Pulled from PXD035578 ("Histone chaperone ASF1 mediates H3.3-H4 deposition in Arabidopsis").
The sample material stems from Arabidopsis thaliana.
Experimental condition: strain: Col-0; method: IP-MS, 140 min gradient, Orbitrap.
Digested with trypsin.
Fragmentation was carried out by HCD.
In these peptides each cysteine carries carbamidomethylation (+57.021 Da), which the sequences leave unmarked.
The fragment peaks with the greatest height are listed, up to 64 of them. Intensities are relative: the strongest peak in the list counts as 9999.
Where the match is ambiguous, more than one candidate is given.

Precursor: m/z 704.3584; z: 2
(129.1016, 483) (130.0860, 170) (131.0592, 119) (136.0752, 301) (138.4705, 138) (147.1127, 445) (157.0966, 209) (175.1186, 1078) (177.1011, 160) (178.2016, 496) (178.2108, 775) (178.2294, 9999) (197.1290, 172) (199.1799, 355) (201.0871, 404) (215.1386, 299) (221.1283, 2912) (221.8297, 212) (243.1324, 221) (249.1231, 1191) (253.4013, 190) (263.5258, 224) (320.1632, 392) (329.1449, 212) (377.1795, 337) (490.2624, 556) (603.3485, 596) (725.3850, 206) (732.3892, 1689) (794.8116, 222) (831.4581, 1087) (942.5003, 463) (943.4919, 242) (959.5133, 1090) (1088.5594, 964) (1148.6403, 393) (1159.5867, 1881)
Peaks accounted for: 175.1186 is y1, 377.1795 is y3, 490.2624 is y4, 603.3485 is y5, 732.3892 is y6, 831.4581 is y7, 959.5133 is y8, 1088.5594 is y9, 1159.5867 is y10, 249.1231 is b2, 320.1632 is b3, 942.5003 is y8-NH3, 221.1283 is a2, 201.0871 is internal AE, 215.1386 is internal EI-CO, 243.1324 is internal EI, 329.1449 is internal AEQ
Assignment: TFAEQVEILSDR (99%)
Modifications: none
Elemental formula: C61H98N16O22
Theoretical neutral mass: 1406.7042 Da
Mass error: -1.4 ppm
Share of listed intensity explained: 50%
Bond coverage: 9 of 11
Order taken from the database: T1-F2, S10-D11